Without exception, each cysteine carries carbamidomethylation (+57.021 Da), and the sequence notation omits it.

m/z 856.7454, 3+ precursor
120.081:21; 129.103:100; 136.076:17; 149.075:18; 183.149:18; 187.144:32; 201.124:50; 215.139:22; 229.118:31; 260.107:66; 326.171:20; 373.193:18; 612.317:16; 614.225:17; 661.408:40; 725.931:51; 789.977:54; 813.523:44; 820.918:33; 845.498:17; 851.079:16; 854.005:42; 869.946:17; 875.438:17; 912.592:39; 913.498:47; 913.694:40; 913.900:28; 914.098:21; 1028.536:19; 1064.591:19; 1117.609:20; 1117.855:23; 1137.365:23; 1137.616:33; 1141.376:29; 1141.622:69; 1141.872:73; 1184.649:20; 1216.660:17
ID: DEMHTALMEASMDGHVEVARLLL - 0.60; else something unlisted - 0.40
Neutral mass: 2567.214 Da
Fragment assignments:
ion	m/z
b5	614.23
y7	813.52
prec-NH3^3	851.08
y8	912.59
y19^2	1028.54

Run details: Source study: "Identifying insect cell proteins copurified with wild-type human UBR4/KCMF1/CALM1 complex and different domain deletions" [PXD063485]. This one is from Trichoplusia ni. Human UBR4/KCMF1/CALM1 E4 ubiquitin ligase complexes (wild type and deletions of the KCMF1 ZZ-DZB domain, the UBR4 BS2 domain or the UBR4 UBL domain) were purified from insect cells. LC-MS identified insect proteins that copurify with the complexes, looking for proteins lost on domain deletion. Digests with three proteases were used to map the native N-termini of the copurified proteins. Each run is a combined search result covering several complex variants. Conditions of this sample: strain: High Five cells; material: purified recombinant human UBR4/KCMF1/CALM1 complex with copurified insect proteins; extract: HisTrap affinity and size-exclusion purification. Enzyme: Asp-N. Peptides were fragmented with HCD and the spectra were recorded on Orbitrap Exploris 480.